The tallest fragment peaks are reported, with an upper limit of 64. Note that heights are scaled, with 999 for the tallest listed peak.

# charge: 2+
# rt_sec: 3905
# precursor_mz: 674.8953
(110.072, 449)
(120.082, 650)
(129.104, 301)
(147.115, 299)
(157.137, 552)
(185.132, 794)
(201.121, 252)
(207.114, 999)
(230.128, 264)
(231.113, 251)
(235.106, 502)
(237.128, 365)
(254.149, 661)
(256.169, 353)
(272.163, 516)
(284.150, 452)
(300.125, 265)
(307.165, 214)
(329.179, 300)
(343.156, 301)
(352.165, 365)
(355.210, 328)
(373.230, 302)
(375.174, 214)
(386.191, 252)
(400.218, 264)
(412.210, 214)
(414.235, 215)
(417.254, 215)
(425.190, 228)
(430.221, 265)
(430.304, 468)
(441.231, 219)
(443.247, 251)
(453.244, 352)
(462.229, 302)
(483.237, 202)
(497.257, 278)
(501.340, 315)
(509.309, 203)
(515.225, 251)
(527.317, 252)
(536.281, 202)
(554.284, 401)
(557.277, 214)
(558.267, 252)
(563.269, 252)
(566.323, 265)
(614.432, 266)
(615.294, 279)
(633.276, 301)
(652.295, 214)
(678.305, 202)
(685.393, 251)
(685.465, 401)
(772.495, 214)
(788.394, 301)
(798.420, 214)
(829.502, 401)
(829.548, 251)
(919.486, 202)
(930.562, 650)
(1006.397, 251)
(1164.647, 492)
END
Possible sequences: {"ALSFTGSALAALVK": 0.99}
Modified residues: none
Formula: C62H105N15O18
Monoisotopic mass: 1347.7762 Da
Mass error: -0.1 ppm
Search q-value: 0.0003
Order not fixed by the main ion series: A1-L2, A11-V13
Ions assigned:
147.12	y1
430.30	y4
501.34	y5
614.43	y6
685.47	y7
772.50	y8
829.50	y9
930.56	y10
1164.65	y12
272.16	b3
919.49	b10
129.10	y1-H2O
254.15	b3-H2O
120.08	imm(F)

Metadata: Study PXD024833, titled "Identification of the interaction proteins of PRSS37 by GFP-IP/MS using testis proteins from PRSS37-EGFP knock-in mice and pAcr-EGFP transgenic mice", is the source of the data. Material from Mus musculus was analysed. Sample conditions: material: testis; genotype: pAcr-EGFP transgenic; extract: anti-GFP immunoprecipitation. Digestion was done with trypsin. Instrument = TripleTOF 5600.